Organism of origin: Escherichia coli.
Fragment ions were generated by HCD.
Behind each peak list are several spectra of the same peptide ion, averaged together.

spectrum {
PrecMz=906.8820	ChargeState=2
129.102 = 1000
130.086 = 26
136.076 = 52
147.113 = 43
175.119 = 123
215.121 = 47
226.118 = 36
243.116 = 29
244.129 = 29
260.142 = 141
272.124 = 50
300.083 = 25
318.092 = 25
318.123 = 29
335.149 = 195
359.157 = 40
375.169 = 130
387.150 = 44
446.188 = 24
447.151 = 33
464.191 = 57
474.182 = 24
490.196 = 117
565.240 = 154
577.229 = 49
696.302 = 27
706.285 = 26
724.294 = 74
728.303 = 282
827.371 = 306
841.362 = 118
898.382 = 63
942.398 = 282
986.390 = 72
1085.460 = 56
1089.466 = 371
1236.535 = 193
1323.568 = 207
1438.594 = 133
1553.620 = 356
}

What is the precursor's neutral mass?
Neutral mass = 2 × (m/z − 1.00728) = 1811.749 Da.

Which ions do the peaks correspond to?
{"y1": 175.119, "y2": 335.149, "y3": 464.191, "y4": 565.240, "y5": 728.303, "y6": 827.371, "y7": 942.398, "y8": 1089.466, "y9": 1236.535, "y10": 1323.568, "y11": 1438.594, "y12": 1553.620, "y13^2": 841.362, "b2": 260.142, "b3": 375.169, "b4": 490.196, "b5": 577.229, "b6": 724.294, "b8": 986.390, "b9": 1085.460, "y2-NH3": 318.123, "y3-H2O": 446.188, "b2-NH3": 243.116, "b6-H2O": 706.285, "a6": 696.302, "KD internal": 244.129, "DDS-H2O internal": 300.083, "DDS internal": 318.092, "KDD internal": 359.157, "imm(Y)": 136.076}

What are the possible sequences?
{"MKDDSFFDVYTEC(cam)R": "99%"}

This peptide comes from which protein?
Tryptophanase (tnaA, P0A853), residues 282 to 295.